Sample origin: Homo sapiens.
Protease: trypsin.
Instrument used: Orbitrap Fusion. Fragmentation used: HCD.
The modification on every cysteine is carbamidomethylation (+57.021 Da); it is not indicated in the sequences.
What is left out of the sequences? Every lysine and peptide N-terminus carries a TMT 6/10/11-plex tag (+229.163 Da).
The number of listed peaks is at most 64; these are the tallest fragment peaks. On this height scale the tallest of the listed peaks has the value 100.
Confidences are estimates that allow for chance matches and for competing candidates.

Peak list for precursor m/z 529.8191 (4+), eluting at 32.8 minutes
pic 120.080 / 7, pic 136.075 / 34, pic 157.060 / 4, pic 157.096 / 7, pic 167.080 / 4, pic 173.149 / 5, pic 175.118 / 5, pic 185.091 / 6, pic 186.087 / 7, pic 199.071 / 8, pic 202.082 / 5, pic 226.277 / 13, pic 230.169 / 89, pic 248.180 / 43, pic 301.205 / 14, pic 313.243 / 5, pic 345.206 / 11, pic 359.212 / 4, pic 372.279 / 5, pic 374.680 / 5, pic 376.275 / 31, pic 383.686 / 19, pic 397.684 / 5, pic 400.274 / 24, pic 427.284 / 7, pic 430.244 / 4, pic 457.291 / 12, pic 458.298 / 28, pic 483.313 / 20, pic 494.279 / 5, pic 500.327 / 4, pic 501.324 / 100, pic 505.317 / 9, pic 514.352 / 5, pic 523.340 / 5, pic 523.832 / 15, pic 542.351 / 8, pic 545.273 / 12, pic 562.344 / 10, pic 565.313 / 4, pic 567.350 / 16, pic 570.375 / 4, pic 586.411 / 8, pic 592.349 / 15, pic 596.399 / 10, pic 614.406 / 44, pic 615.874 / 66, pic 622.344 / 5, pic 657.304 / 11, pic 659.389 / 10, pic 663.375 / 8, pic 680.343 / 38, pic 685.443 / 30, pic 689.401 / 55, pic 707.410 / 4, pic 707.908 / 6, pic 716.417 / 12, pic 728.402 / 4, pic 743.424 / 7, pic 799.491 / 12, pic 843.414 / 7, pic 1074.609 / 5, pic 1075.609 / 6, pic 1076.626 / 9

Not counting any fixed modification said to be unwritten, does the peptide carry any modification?
None.

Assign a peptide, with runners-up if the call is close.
{"AVTIANSPSKPSEK": "99%"}

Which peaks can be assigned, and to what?
157.096 is internal-SP-CO; 167.080 is internal-SP-H2O; 185.091 is internal-SP; 186.087 is internal-AN; 202.082 is internal-NS; 230.169 is tag ion; 301.205 is b1+; 345.206 is y4++; 372.279 is a2+; 376.275 is y1+; 400.274 is b2+; 483.313 is b3-H2O+; 501.324 is b3+; 505.317 is y2+; 523.832 is y5++; 542.351 is internal-PSK; 567.350 is y6++; 586.411 is a4+; 592.349 is y3+; 596.399 is b4-H2O+; 614.406 is b4+; 615.874 is y7++; 659.389 is y8++; 685.443 is b5+; 689.401 is y4+; 707.410 is y9-H2O++; 707.908 is y9-NH3++; 716.417 is y9++; 743.424 is y10-NH3++; 799.491 is b6+

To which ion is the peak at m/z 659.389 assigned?
You are looking at y8++ at m/z 659.389, which corresponds to the last 8 residues (SPSKPSEK), charge 2+.

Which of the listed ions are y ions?
y1, y2, y3, y4, y5, y6, y7, y8 and y9.

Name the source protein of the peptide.
Serum response factor-binding protein 1 (SRFBP1, Q8NEF9), residues 197 to 210.